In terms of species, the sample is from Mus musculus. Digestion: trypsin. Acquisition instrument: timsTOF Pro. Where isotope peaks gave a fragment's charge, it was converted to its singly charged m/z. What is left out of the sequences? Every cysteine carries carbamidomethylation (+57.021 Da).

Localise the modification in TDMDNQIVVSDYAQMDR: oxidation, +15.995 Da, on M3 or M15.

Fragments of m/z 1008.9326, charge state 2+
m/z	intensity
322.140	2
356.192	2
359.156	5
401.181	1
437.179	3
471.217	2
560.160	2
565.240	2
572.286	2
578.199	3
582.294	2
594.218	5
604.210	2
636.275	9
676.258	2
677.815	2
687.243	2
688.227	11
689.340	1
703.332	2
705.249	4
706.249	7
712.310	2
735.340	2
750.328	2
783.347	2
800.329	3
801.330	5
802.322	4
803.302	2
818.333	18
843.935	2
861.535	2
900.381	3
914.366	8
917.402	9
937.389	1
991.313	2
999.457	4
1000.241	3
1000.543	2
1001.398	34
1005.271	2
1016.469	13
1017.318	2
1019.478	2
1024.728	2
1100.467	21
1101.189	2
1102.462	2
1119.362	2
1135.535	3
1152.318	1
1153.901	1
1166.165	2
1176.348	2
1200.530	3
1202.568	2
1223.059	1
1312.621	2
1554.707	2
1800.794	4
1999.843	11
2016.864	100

Localization to M15 is in line with b7 at 818.333, y8 at 1001.398 and y9 at 1100.467; localization to M3 is not. The position is M15, as in TDMDNQIVVSDYAQM[Oxidation]DR.

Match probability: 99%
Assigned peaks:
precursor 2016.864
y8 1001.398
y9 1100.467
b7 818.333
b9 1016.469
b6-NH3 688.227
y5 636.275
b8 917.402
y7 914.366
b6 705.249
y15 1800.794
b7-H2O 800.329
y3 437.179
b8-NH3 900.381
y10-CH4SO 1135.535
y4 565.240
y11 1312.621
y13 1554.707
b5-NH3 560.160
b6-H2O 687.243
int(NQI) 356.192
y6-CH4SO 735.340
int(DNQI) 471.217